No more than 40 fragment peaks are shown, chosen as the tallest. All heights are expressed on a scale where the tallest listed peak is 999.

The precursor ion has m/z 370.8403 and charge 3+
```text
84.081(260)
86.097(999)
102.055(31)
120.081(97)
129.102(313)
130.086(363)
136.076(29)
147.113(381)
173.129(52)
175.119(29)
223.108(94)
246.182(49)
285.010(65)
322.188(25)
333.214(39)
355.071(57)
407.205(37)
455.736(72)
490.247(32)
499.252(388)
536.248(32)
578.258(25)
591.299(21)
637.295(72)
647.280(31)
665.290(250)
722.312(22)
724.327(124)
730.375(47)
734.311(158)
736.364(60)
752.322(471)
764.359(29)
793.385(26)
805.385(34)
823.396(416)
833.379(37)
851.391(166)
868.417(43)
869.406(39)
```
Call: ETRYN(deam)SPN(deam)K [almost certain]
Mods: deamidation on N5 and deamidation on N8 | Molecular formula: C46H71N13O19 | Monoisotopic mass: 1109.4989 Da | Mass error: +0.1 ppm | Intensity explained: 46% | Bonds covered: 4 of 8 | Neutral mass: 1109.499 Da | Order taken from the database: E1-R3, Y4-N5, P7-N8
What each peak is: {"b6": 752.32, "y1": 147.11, "y1-NH3": 130.09, "y1-H2O": 129.10, "Imm-K-NH3": 84.08, "b5": 665.29, "b6-H2O": 734.31, "y6": 724.33, "a5": 637.30, "internal TRYN(deam)": 536.25, "b5-H2O": 647.28, "a1": 102.06, "Imm-Y": 136.08}

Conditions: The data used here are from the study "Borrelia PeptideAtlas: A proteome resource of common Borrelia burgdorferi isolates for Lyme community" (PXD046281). The sample comes from Borreliella burgdorferi. The sample: run type: fraction series; strain: B31-5A4; extract: total proteome, high pH reversed-phase fractionation; fraction: fraction 7.